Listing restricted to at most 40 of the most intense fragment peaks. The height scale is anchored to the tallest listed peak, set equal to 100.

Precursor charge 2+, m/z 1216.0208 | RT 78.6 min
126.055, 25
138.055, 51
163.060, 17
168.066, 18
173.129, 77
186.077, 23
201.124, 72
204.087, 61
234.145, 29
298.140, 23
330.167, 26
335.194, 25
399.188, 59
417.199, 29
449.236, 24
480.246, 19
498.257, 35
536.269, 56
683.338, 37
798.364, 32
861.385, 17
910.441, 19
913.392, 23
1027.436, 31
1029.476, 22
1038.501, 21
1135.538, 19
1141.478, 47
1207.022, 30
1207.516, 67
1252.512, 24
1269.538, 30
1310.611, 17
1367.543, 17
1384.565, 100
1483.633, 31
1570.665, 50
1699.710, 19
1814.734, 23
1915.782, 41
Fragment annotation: 234.145 = y2 | 335.194 = y3 | 449.236 = y4 | 536.269 = y5 | 683.338 = y6 | 798.364 = y7 | 913.392 = y8 | 1027.436 = y9 | 1141.478 = y10 | 1269.538 = y11 | 1384.565 = y12 | 1483.633 = y13 | 1570.665 = y14 | 1699.710 = y15 | 1814.734 = y16 | 1915.782 = y17 | 201.124 = b2 | 330.167 = b3 | 417.199 = b4 | 861.385 = b8 | 1252.512 = y11-NH3 | 1367.543 = y12-NH3 | 399.188 = b4-H2O | 498.257 = b5-H2O | 1029.476 = b10-H2O | 173.129 = a2 | 1207.022 = p-H2O 2+ | 1207.516 = p-NH3 2+
Suggested sequence: TVESVTDESVDQNNDDFSNTSK
P(correct): 0.99
Calculated monoisotopic mass: 2430.0307 Da | Mass error: -1.5 ppm | Share of listed intensity explained: 77% | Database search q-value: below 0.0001 | From protein: Chromo domain-containing protein (101740470, U3U9V0) | Residues: 33-54 | Taxon: Bombyx mori | Residues whose order the peaks leave open: T1-V2, S21-K22

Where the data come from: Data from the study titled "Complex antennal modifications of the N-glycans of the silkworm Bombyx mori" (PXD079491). The sample was sourced from Bombyx mori. The sample: extract: HILIC glycopeptide enrichment, trypsin in-solution digest. The protein sample was treated with trypsin for digestion. The instrument in this experiment was Q Exactive HF; ions were fragmented by HCD.